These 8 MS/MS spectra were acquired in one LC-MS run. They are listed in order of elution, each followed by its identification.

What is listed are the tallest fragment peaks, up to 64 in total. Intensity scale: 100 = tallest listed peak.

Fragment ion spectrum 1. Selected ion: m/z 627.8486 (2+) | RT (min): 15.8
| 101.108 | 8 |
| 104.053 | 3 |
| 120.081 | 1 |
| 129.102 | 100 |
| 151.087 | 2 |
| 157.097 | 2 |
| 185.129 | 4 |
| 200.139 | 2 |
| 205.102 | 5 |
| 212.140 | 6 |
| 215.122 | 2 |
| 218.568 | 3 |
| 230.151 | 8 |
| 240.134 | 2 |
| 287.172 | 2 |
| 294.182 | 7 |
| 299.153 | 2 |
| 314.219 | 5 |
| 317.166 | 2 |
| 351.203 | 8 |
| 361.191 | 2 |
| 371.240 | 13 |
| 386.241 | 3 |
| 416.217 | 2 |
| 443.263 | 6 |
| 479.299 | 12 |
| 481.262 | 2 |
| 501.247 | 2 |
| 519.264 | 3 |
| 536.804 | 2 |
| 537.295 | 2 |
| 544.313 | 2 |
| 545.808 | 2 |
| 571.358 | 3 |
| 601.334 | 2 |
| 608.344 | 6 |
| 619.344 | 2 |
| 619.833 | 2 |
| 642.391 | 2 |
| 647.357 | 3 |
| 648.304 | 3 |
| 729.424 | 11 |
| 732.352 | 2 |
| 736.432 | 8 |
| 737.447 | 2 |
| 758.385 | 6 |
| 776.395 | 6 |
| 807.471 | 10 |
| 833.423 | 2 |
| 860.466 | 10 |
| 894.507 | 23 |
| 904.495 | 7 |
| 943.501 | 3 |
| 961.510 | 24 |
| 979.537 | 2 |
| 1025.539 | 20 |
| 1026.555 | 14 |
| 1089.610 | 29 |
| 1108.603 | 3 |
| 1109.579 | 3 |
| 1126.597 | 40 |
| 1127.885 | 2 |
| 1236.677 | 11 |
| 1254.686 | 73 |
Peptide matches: {"KTMSAKEKGKF": "very strong, 99%"}
Matched intensity: 61%
Observed mass: 1253.683 Da
Identified fragments: a1 = 101.108 | immonium M = 104.053 | immonium F = 120.081 | internal-AK = 200.139 | b2-H2O = 212.140 | b2 = 230.151 | internal-SAK = 287.172 | y2 = 294.182 | internal-KGK = 314.219 | y3 = 351.203 | b3 = 361.191 | internal-KEK = 386.241 | internal-SAKE = 416.217 | internal-KEKG = 443.263 | y4 = 479.299 | b9++ = 481.262 | b5-H2O = 501.247 | b5 = 519.264 | y5 = 608.344 | b6 = 647.357 | y6 = 736.432 | b7-H2O = 758.385 | b7 = 776.395 | y7 = 807.471 | y8 = 894.507 | b8 = 904.495 | b9-H2O = 943.501 | b9 = 961.510 | y9 = 1025.539 | b10 = 1089.610 | y10-NH3 = 1109.579 | y10 = 1126.597 | p = 1254.686

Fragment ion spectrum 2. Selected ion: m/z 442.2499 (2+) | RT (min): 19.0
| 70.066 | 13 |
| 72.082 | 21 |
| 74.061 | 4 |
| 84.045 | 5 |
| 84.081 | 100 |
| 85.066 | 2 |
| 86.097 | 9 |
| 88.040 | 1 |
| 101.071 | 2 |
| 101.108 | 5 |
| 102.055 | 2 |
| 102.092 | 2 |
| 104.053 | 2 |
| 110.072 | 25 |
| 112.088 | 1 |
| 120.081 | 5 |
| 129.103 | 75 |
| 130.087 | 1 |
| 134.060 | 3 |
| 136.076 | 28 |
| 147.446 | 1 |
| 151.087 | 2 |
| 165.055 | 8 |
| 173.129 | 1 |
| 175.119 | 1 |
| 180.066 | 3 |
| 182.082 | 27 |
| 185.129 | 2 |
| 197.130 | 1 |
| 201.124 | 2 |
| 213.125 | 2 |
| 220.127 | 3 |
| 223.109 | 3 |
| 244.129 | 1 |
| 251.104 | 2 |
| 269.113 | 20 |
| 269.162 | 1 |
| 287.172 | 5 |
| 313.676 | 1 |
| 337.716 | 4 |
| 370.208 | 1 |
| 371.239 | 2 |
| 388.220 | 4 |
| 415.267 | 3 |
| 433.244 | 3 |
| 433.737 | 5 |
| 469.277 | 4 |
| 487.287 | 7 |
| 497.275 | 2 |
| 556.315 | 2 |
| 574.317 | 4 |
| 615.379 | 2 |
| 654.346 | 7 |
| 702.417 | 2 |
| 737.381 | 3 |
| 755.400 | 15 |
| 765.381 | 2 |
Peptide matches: {"KTGKTVSY": "very strong, 99%"}
Matched intensity: 56%
Source protein: Copper transport protein ATOX1 (ATOX1, O00244)
Observed mass: 882.485 Da
Identified fragments: immonium V = 72.082 | immonium T = 74.061 | immonium K-NH3 = 84.081 | a1 = 101.108 | immonium Y = 136.076 | y1 = 182.082 | b2-NH3 = 213.125 | y2-H2O = 251.104 | y2 = 269.113 | b3-H2O = 269.162 | b3 = 287.172 | internal-TGKT = 388.220 | b4 = 415.267 | p-H2O++ = 433.244 | p-NH3++ = 433.737 | b6 = 615.379 | y6 = 654.346 | b7 = 702.417 | y7-H2O = 737.381 | y7 = 755.400

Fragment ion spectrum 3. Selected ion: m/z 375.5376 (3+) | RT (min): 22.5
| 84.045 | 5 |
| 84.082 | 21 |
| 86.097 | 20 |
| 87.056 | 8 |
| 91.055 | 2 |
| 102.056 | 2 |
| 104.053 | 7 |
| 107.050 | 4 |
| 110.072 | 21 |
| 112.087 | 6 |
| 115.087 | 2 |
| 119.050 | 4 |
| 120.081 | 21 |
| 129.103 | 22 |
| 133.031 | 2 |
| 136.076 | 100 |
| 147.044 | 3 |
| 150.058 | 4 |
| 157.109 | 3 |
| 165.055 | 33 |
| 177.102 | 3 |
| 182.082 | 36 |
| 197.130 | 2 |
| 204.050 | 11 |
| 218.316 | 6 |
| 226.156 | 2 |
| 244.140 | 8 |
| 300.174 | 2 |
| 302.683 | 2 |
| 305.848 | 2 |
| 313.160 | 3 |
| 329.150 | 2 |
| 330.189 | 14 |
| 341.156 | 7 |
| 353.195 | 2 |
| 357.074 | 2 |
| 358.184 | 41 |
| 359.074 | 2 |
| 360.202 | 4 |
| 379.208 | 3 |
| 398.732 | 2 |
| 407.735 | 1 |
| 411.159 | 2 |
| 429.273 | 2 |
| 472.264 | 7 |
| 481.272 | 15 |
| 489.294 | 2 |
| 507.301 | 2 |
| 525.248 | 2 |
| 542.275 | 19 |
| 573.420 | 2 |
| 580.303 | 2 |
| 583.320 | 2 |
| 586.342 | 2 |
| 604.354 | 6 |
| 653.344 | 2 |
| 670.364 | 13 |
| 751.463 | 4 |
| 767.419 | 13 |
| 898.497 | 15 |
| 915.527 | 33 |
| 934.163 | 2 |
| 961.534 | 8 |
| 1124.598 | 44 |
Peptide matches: {"RSNPKRGFY": "very strong, 99%"}
Matched intensity: 58%
Source protein: Disks large homolog 4 (DLG4, P78352)
Observed mass: 1123.591 Da
Identified fragments: immonium K-NH3 = 84.082 | immonium N = 87.056 | immonium R-NH3 = 112.087 | immonium F = 120.081 | immonium Y = 136.076 | y1 = 182.082 | internal-PK = 226.156 | b2 = 244.140 | y2 = 329.150 | a3 = 330.189 | b3-NH3 = 341.156 | b3 = 358.184 | b7++ = 398.732 | b8++ = 472.264 | internal-KRGF = 489.294 | y4-NH3 = 525.248 | y4 = 542.275 | internal-PKRGF = 586.342 | y5-NH3 = 653.344 | y5 = 670.364 | y6 = 767.419 | p = 1124.598

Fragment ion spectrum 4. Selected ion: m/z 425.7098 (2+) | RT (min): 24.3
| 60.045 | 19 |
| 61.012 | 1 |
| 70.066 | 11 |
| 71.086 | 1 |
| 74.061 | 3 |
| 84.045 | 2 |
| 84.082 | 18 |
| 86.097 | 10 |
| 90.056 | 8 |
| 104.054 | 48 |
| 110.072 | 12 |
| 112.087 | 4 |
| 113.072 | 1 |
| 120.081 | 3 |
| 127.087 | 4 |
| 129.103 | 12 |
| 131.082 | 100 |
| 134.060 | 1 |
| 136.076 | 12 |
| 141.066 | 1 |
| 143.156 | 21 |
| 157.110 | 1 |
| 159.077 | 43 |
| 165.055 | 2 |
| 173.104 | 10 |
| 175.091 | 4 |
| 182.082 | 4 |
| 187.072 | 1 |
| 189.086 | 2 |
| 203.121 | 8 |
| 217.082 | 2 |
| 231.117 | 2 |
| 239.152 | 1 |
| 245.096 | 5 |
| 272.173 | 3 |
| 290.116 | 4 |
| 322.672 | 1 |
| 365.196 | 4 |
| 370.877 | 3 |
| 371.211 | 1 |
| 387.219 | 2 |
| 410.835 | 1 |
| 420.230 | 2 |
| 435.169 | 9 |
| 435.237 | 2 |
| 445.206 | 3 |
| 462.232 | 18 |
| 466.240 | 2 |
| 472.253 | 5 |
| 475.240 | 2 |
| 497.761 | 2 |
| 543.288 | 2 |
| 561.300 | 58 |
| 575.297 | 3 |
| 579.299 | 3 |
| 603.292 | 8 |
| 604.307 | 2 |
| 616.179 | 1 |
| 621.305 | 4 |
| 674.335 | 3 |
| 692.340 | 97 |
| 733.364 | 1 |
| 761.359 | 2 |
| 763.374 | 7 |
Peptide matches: {"SAMVRSEA": "very strong, 99%"}
Matched intensity: 70%
Source protein: Thioredoxin reductase-like selenoprotein T (SELENOT, P62341)
Observed mass: 849.405 Da
Identified fragments: a1 = 60.045 | immonium E-H2O = 84.045 | y1 = 90.056 | immonium M = 104.054 | immonium R-NH3 = 112.087 | a2 = 131.082 | b2-H2O = 141.066 | b2 = 159.077 | internal-SE-CO = 189.086 | internal-MV-CO = 203.121 | internal-SE = 217.082 | internal-MV = 231.117 | b3 = 290.116 | internal-MVR = 387.219 | y4-NH3 = 445.206 | y4 = 462.232 | internal-VRSE = 472.253 | y5-H2O = 543.288 | y5 = 561.300 | y6-H2O = 674.335 | y6 = 692.340 | a7 = 733.364 | b7 = 761.359 | y7 = 763.374

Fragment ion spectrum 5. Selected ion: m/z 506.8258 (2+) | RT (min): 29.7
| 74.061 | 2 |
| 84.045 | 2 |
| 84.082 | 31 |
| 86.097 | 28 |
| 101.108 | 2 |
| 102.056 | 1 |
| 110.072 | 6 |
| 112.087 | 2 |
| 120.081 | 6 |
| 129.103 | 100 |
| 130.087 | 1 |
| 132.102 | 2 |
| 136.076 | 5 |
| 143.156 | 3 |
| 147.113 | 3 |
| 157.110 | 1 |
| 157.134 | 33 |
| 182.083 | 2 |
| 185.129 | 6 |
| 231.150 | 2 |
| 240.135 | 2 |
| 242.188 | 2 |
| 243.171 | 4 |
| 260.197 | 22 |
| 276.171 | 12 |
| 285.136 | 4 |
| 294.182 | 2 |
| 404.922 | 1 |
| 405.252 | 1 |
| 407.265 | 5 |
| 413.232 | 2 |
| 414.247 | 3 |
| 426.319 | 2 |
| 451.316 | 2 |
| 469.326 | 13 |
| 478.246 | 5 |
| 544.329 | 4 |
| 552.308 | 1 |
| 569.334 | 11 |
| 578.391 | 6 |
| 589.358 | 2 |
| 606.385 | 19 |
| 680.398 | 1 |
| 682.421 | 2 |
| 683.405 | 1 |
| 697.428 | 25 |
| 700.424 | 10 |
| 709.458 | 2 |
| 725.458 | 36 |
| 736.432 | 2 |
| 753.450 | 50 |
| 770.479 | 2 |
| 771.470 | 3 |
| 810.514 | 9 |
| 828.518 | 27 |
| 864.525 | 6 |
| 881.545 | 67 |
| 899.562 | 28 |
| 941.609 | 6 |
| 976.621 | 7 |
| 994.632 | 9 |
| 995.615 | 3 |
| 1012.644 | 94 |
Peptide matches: {"ALKRHFKL": "very strong, 99%"}
Matched intensity: 70%
Source protein: Disintegrin and metalloproteinase domain-containing protein 17 (ADAM17, P78536)
Observed mass: 1011.637 Da
Identified fragments: immonium K-NH3 = 84.082 | immonium L/I = 86.097 | immonium K = 101.108 | immonium H = 110.072 | immonium R-NH3 = 112.087 | immonium F = 120.081 | y1 = 132.102 | a2 = 157.134 | b2 = 185.129 | y2-H2O = 242.188 | y2-NH3 = 243.171 | y2 = 260.197 | internal-FK = 276.171 | internal-HF = 285.136 | y3 = 407.265 | internal-HFK = 413.232 | b4-H2O = 451.316 | b4 = 469.326 | y4 = 544.329 | internal-KRHF = 569.334 | a5 = 578.391 | b5-NH3 = 589.358 | b5 = 606.385 | y5-NH3 = 683.405 | y5 = 700.424 | a6 = 725.458 | b6-NH3 = 736.432 | b6 = 753.450 | y6 = 828.518 | b7-NH3 = 864.525 | b7 = 881.545 | y7 = 941.609 | p = 1012.644

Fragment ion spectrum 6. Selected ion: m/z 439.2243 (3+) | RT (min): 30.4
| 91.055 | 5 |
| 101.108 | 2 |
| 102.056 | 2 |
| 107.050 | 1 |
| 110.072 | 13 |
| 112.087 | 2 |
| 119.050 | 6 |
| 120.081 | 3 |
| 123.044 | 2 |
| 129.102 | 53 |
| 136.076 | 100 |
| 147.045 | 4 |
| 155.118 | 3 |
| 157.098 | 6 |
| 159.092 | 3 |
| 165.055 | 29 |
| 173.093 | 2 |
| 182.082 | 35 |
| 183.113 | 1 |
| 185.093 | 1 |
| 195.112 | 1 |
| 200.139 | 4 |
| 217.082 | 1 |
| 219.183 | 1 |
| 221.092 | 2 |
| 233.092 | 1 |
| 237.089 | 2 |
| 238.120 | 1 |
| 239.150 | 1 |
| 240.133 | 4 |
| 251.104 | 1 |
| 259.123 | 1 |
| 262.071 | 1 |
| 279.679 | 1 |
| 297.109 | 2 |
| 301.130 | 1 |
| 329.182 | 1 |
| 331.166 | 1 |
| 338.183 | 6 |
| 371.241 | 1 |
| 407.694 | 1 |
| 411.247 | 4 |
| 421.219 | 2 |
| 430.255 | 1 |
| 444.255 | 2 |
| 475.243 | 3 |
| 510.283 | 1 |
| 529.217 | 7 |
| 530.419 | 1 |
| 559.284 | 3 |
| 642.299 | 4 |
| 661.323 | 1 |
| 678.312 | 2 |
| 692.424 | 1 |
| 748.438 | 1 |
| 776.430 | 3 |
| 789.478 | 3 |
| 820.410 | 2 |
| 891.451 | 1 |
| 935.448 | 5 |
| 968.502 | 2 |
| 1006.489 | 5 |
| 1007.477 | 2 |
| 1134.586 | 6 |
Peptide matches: {"KAKEKYGVDDY": "strong, 90%"}
Matched intensity: 60%
Source protein: Phospholipid-transporting ATPase ABCA3 (ABCA3, Q99758)
Observed mass: 1314.651 Da
Identified fragments: a1 = 101.108 | immonium E = 102.056 | internal-GV-CO = 129.102 | immonium Y = 136.076 | internal-GV = 157.098 | y1 = 182.082 | b2-NH3 = 183.113 | b2 = 200.139 | internal-YG = 221.092 | y2 = 297.109 | internal-AKE = 329.182 | b8-NH3++ = 444.255 | b9++ = 510.283 | b10-NH3++ = 559.284 | b6 = 748.438 | b10 = 1134.586

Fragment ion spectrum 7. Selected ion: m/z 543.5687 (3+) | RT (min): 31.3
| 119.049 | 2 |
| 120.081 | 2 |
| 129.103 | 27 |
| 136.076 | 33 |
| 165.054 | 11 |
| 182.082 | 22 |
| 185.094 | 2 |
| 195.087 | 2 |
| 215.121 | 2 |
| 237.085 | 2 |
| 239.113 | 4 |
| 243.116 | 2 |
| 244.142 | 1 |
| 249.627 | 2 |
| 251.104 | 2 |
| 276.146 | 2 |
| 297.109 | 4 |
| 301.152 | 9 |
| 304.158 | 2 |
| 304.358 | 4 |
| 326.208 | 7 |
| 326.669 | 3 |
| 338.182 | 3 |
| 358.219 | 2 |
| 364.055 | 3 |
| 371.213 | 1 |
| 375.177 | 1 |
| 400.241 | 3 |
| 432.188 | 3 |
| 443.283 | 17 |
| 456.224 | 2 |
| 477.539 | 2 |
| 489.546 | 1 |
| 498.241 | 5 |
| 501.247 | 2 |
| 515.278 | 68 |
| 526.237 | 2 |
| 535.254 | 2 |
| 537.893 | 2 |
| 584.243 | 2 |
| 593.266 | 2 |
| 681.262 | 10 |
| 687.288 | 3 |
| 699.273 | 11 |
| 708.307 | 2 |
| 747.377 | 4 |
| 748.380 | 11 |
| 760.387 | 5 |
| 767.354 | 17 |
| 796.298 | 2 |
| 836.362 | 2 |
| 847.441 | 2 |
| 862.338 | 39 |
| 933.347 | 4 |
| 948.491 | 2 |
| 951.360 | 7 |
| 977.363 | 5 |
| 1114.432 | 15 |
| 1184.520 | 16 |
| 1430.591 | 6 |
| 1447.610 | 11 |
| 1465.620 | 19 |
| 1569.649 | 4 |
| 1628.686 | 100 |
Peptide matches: {"RSRDHDYRDMDY": "very strong, 99%"}
Matched intensity: 67%
Source protein: RNA-binding protein 10 (RBM10, P98175)
Observed mass: 1627.684 Da
Identified fragments: immonium Y = 136.076 | y1 = 182.082 | b2 = 244.142 | b4-NH3++ = 249.627 | y2 = 297.109 | b5++ = 326.669 | b6-H2O++ = 375.177 | b3 = 400.241 | b4-NH3 = 498.241 | b4 = 515.278 | b8-NH3++ = 535.254 | p-NH3+++ = 537.893 | y5-H2O = 681.262 | y5 = 699.273 | b6 = 767.354 | y6 = 862.338 | y7 = 977.363 | y8 = 1114.432 | b9-NH3 = 1184.520 | b11-NH3 = 1430.591 | b11 = 1447.610 | p = 1628.686

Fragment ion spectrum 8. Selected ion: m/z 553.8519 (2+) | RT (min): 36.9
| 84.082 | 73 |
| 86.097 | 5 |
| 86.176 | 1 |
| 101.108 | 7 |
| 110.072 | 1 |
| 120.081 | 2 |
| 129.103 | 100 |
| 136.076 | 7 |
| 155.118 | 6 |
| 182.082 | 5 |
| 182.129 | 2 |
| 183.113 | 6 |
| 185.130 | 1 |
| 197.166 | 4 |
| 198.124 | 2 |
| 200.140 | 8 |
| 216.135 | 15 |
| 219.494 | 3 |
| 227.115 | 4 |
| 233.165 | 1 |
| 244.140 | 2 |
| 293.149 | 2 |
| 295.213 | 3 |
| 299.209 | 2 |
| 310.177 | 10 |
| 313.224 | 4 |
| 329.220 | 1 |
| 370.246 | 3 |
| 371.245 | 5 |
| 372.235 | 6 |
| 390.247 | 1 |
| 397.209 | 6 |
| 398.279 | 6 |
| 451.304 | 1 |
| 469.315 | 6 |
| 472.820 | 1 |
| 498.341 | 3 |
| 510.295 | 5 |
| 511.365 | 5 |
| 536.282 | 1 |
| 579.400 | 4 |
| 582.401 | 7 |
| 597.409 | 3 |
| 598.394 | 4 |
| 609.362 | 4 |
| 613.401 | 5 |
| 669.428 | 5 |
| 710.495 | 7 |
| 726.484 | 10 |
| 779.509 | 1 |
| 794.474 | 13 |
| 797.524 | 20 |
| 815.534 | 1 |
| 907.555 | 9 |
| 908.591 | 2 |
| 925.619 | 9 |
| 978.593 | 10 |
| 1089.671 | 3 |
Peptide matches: {"KALGKVLSKY": "very strong, 99%"}
Matched intensity: 54%
Source protein: Transmembrane protein 41B (TMEM41B, Q5BJD5)
Observed mass: 1105.689 Da
Identified fragments: immonium K-NH3 = 84.082 | immonium L/I = 86.097 | a1 = 101.108 | immonium Y = 136.076 | y1 = 182.082 | b2-H2O = 182.129 | b2-NH3 = 183.113 | b2 = 200.140 | y2-NH3 = 293.149 | b3-H2O = 295.213 | b6++ = 299.209 | y2 = 310.177 | b3 = 313.224 | internal-LSK = 329.220 | b4 = 370.246 | y3 = 397.209 | internal-LGKV = 398.279 | b5 = 498.341 | y4 = 510.295 | b6-H2O = 579.400 | b6 = 597.409 | y5 = 609.362 | b7 = 710.495 | b8-H2O = 779.509 | y7 = 794.474 | b8 = 797.524 | y8 = 907.555 | b9-NH3 = 908.591 | b9 = 925.619 | y9 = 978.593

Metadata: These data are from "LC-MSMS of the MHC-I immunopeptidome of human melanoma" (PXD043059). The biological material was derived from Homo sapiens. No digest: the peptides were measured without adding a protease. The measurements were made on orbitrap.